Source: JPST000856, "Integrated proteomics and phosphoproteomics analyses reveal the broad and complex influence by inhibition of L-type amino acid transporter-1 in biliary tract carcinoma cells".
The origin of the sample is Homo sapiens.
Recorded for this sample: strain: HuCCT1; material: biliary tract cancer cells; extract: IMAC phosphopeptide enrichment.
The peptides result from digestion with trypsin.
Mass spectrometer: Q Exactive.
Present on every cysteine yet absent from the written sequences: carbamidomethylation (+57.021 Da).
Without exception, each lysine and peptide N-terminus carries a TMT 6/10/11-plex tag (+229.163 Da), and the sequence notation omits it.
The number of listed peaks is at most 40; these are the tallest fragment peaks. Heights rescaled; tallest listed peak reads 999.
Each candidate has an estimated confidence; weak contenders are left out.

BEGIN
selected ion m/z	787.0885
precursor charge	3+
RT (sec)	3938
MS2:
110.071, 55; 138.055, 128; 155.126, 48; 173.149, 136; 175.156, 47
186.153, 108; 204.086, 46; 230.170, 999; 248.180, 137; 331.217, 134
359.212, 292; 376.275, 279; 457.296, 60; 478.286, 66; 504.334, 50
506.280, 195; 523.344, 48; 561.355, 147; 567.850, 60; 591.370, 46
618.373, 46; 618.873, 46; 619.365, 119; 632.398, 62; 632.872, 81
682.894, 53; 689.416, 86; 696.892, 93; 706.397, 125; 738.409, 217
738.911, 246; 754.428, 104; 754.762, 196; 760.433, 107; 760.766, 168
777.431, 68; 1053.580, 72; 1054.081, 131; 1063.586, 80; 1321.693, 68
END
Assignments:
376.275  y_1 +K
504.334  y_2 +Q
561.355  y_3 +G
632.398  y_4 +A
689.416  y_5 +G
359.212  b_1 +E
506.280  b_2 +F
619.365  b_3 +L
706.397  b_4 +S
777.431  b_5 +A
567.850  b_6++ +K
696.892  b_8++ +EE
738.409  b_9-H3PO4++
331.217  a_1
478.286  a_2
591.370  a_3
754.428  p-H3PO4+++
230.170  whole tag
738.911  b_9-H3PO4++ iso1
754.762  p-H3PO4+++ iso1
What it could be:
#1 EFLSAKEET[Phospho]PGAGQK	99%
Mass error: -0.2 ppm | Matched intensity: 68% | Bonds covered: 12 of 14 | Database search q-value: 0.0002 | Observed mass: 2358.244 Da